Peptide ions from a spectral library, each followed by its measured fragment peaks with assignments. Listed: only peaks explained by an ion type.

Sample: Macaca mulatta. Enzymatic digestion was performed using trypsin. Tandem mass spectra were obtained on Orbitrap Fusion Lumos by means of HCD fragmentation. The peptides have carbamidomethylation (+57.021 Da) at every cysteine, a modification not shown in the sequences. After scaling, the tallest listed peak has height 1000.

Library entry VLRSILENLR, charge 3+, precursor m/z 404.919
129.113 (45) (immonium R); 158.093 (86) (y1-17); 175.119 (625) (y1); 185.166 (68) (a2); 213.158 (68) (b2)
288.203 (607) (y2); 369.262 (91) (b3); 402.247 (475) (y3); 456.294 (277) (b4); 470.312 (76) (internal LRSI)
500.799 (200) (y8^2+); 513.282 (179) (y4-18); 531.290 (1000) (y4); 541.383 (357) (a5); 548.834 (101) (y9-17^2+)
557.343 (672) (y9^2+); 569.379 (766) (b5); 644.375 (399) (y5); 654.471 (81) (a6); 682.461 (175) (b6)
844.490 (84) (y7)
Reliability: 99%